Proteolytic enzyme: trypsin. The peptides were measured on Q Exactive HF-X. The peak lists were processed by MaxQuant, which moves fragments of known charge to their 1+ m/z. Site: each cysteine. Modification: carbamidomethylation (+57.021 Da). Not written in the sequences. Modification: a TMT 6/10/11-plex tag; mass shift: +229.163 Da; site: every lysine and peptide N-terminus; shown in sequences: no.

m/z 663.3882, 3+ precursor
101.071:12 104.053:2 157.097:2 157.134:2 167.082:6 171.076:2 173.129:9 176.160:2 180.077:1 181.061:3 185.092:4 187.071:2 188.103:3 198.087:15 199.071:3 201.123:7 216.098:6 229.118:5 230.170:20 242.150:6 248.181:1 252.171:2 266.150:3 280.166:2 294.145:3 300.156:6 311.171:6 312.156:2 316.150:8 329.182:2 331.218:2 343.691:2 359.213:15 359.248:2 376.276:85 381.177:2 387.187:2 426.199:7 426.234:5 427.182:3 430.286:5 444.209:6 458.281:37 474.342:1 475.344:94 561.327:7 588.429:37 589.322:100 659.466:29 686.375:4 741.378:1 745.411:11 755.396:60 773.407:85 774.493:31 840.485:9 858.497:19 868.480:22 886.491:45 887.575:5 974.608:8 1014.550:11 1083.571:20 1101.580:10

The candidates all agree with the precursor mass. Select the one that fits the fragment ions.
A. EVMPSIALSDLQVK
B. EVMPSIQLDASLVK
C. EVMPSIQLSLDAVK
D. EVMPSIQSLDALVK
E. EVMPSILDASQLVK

D; EVMPSIQSLDALVK.

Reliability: 0.99
Ion assignments: imm Q at 101.07, imm M at 104.05, PS-28 internal at 157.10, PS-18 internal at 167.08, SI-28 internal at 173.13, PS internal at 185.09, DA internal at 187.07, QS-28 internal at 188.10, QS-18 internal at 198.09, SI internal at 201.12, QS internal at 216.10, LD internal at 229.12, cleaved tag at 230.17, IQ internal at 242.15, LDA internal at 300.16, SIQ-18 internal at 311.17, SLD internal at 316.15, SIQ internal at 329.18, a1 at 331.22, b1 at 359.21, y1-17 at 359.25, y1 at 376.28, SLDA internal at 387.19, PSIQ internal at 426.23, a2 at 430.29, QSLD internal at 444.21, b2 at 458.28, y2 at 475.34, a3 at 561.33, y3 at 588.43, b3 at 589.32, y4 at 659.47, b4 at 686.38, a5 at 745.41, b5-18 at 755.40, b5 at 773.41, y5 at 774.49, a6 at 858.50, b6-18 at 868.48, b6 at 886.49, y6 at 887.58, y7 at 974.61, b7 at 1014.55, b8-18 at 1083.57, b8 at 1101.58